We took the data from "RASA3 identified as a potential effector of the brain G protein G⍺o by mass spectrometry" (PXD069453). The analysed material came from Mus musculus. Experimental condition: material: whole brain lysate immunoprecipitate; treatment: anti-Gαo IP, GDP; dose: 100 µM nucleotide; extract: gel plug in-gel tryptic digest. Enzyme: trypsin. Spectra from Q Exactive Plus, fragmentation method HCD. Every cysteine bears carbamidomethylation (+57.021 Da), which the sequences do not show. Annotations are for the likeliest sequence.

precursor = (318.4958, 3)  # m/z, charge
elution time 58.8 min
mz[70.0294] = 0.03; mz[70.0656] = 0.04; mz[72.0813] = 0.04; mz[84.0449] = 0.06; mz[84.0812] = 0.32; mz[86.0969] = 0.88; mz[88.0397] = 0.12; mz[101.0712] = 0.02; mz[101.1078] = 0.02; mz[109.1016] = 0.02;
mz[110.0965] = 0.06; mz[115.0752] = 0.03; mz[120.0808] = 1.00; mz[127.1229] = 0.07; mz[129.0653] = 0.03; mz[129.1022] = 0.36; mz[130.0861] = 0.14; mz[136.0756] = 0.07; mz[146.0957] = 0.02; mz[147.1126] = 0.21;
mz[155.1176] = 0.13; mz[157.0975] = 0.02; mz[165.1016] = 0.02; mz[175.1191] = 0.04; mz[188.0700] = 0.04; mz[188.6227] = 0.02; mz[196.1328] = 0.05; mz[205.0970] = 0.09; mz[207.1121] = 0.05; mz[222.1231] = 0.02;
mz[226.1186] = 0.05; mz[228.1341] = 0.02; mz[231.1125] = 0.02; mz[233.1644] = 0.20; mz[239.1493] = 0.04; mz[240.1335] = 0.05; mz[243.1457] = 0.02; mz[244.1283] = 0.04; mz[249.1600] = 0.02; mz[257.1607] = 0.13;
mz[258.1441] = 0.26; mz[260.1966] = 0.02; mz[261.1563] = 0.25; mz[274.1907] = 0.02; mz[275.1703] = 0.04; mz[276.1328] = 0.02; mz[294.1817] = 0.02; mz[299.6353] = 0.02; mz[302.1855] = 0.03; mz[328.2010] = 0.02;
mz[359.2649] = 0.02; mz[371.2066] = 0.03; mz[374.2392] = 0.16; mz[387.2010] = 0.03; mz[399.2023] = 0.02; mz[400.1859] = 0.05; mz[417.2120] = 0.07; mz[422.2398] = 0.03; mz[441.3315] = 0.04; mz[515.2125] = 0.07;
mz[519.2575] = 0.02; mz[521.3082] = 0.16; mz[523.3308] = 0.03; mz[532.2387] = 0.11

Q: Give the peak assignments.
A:
y1 +K	147.1126
y2 +Q	275.1703
y3 +F	422.2398
y6++ +FDD	400.1859
b1 +[Delta:H(2)C(2)]-K	155.1176
b2 +F	302.1855
b3 +D	417.2120
b4 +D	532.2387
y1-H2O	129.1022
y1-NH3	130.0861
y2-H2O	257.1607
y2-NH3	258.1441
y4-H2O	519.2575
b3-H2O	399.2023
b4-NH3	515.2125
a1	127.1229
a2	274.1907
Q-NH3 immonium	84.0449
K-NH3 immonium	84.0812
D immonium	88.0397
Q immonium	101.0712
K immonium	101.1078
F immonium	120.0808

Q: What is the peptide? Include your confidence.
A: [Delta:H(2)C(2)]-KFDDFQK
Match confidence: 0.90

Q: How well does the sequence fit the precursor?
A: Taking 318.4958 as the calculated m/z, the error equals +0.1 ppm.

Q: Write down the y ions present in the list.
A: y1, y2, y3 and y6.